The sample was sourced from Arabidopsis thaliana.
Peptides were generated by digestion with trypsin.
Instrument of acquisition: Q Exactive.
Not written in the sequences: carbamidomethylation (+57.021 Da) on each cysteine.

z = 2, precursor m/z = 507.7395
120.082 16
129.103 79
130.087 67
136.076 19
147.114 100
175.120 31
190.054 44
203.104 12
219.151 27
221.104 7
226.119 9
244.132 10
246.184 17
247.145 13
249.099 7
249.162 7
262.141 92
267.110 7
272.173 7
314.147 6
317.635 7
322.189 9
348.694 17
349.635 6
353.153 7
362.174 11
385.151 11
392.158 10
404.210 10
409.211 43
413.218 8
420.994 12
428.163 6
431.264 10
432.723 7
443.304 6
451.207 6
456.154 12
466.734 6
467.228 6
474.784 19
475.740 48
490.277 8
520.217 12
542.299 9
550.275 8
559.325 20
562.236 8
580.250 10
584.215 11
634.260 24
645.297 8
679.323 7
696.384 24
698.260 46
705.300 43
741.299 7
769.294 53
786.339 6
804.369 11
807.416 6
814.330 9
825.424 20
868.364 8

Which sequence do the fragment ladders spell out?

Precursor at m/z 507.7395 and 2+, hence neutral mass 1013.464 Da.

The y ladder begins at 19.018 (water plus a proton) and is read from the C-terminus:
y1 147.114: +128.096 = K
y2 246.184: +99.070 = V
y4 431.264: +185.080 = a gap that could be A + N, or G + Q
y5 559.325: +128.061 = Q
y6 696.384: +137.059 = H
y7 825.424: +129.040 = E
Step from the final y ion to the whole peptide (MH+): 189.05 = M(+15.99) with the terminal +42.01

b series | from N-terminus | start H+ (1.007):
b1 190.054: +189.047 = M(+15.99) with the terminal +42.01
b3 456.154: +266.100 = a gap that could be E + H
b4 584.215: +128.061 = Q
b5 698.260: +114.045 = N
b6 769.294: +71.034 = A
b7 868.364: +99.070 = V
The whole peptide (MH+ - H2O) lies 128.10 above the last b ion, matching K

matched_peptide = (ac)-M(ox)EHQNAVK; calculated_mass = 1013.460 Da.

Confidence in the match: almost certain, 99%
Fragment annotation: 129.103: y_1-H2O, 130.087: y_1-NH3, 147.114: y_1, 190.054: b_1, 246.184: y_2, 249.099: internal EH-H2O, 267.110: internal EH, 314.147: internal QNA, 348.694: y_6^2+, 349.635: b_5^2+, 385.151: b_6^2+, 392.158: b_3-CH4SO, 404.210: y_7-H2O^2+, 413.218: y_7^2+, 428.163: a_3, 431.264: y_4, 451.207: internal HQNA, 456.154: b_3, 475.740: parent-CH4SO^2+, 520.217: b_4-CH4SO, 542.299: y_5-NH3, 559.325: y_5, 584.215: b_4, 634.260: b_5-CH4SO, 696.384: y_6, 698.260: b_5, 705.300: b_6-CH4SO, 741.299: a_6, 769.294: b_6, 804.369: b_7-CH4SO, 807.416: y_7-H2O, 825.424: y_7, 868.364: b_7